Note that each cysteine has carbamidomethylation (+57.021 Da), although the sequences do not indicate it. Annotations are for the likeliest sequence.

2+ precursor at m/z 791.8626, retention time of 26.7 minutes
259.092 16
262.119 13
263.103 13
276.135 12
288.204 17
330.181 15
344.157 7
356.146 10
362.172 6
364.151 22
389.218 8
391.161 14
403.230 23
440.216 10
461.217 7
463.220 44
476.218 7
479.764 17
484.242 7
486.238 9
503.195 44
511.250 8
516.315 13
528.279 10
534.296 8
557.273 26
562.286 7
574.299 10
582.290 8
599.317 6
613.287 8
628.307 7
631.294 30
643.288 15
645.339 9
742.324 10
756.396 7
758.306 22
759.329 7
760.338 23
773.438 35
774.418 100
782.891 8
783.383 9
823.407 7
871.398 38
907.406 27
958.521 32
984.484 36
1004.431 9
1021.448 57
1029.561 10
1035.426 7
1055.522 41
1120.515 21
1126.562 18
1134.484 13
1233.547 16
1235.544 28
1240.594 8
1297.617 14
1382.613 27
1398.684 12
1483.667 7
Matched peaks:
m/z 503.195: y(4)
m/z 631.294: y(5)
m/z 760.338: y(6)
m/z 907.406: y(7)
m/z 1021.448: y(8)
m/z 1120.515: y(9)
m/z 1235.544: y(10)
m/z 1382.613: y(11)
m/z 1483.667: y(12)
m/z 463.220: b(4)
m/z 562.286: b(5)
m/z 823.407: b(7)
m/z 259.092: y(2)-18
m/z 613.287: y(5)-18
m/z 1004.431: y(8)-17
m/z 330.181: b(3)-18
m/z 534.296: a(5)
m/z 356.146: int. PEE
m/z 362.172: int. FDV
m/z 364.151: int. TFD
m/z 391.161: int. NFE
m/z 476.218: int. FDVN
m/z 484.242: int. EKPE
Proposed sequence: VTFDVNFEKPEEE (probable, 90%)
Modified residues: none | Monoisotopic mass: 1581.7199 Da | Matched intensity: 39% | Bonds covered: 9 of 12 | Neutral mass: 1581.711 Da
Probably co-isolated: YDFQGTHADVVLAPDNTAITVK (3+, m/z 792.40): y(9) 958.521, y(10) 1029.561, b(10) 1134.484, b(11) 1233.547

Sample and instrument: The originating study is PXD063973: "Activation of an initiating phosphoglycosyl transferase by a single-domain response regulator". Organism of origin: Myxococcus xanthus DK 1622. Experimental condition: strain: DK1622 background; material: cells. Digestion of the proteins employed trypsin. Setup: Orbitrap Exploris 480, HCD.